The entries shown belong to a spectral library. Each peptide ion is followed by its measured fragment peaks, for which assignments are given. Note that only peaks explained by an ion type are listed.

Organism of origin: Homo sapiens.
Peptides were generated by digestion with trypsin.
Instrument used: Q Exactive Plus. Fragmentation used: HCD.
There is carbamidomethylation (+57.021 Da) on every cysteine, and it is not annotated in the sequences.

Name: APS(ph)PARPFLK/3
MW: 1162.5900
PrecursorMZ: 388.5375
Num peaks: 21
112.087 7 Imm-R-NH3
120.081 20 Imm-F
129.102 100 y1-H2O
130.086 76 y1-NH3
141.102 24 a2
147.113 70 y1
169.096 23 b2
238.118 6 b3-H3PO4
260.196 13 y2
325.197 7 int PAR
358.210 6 int PFL
364.858 13 y9+++
366.232 14 y6++
406.241 4 y7-NH3++
414.756 39 y7++
449.269 24 y8-H3PO4++
504.319 6 y4
569.320 13 int PARPF
682.403 19 int PARPFL
731.454 14 y6
828.512 6 y7
Conf.: near certain

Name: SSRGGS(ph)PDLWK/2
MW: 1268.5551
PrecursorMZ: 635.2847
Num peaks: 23
112.087 3 Imm-R-NH3
129.102 49 y1-H2O
130.086 34 y1-NH3
147.113 35 y1
159.091 100 Imm-W
185.092 6 int PD-CO
213.087 9 int PD
272.174 5 int LW-CO
300.170 5 int LW
306.147 3 b7-H3PO4++
316.165 8 y2-NH3
326.171 9 int PDL
331.172 9 b3
333.192 22 y2
363.661 9 b8-H3PO4++
445.215 7 b5
446.273 3 y3
514.236 54 b6-H3PO4
586.297 6 precursor-H3PO4++
658.348 2 y5
726.313 64 b8-H3PO4
824.294 13 b8
839.401 17 b9-H3PO4
Conf.: near certain

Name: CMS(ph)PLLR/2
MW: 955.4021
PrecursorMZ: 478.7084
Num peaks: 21
104.053 15 Imm-M
112.087 6 Imm-R-NH3
133.043 59 a1
157.109 3 y1-H2O
158.093 12 y1-NH3
175.119 97 y1
183.149 13 int PL-CO
211.145 12 int PL
249.672 11 y4++
264.082 18 a2
271.177 11 y2-NH3
284.184 10 y5-H3PO4++
288.202 38 y2
292.078 12 b2
361.100 27 b3-H3PO4
401.287 29 y3
459.077 3 b3
481.311 7 y4-NH3
498.339 100 y4
567.360 86 y5-H3PO4
698.401 43 y6-H3PO4
Conf.: near certain

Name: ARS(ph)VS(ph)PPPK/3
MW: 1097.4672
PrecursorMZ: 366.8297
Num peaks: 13
129.102 32 y1-H2O
130.086 18 y1-NH3
147.113 30 y1
211.118 11 b2-NH3
226.155 18 y2-H2O
228.145 18 b2
244.165 82 y2
297.166 14 b3-H3PO4
323.208 6 y3-H2O
330.646 12 b6-H3PO4++
341.218 100 y3
396.236 6 b4-H3PO4
563.234 7 b5-H3PO4
Conf.: near certain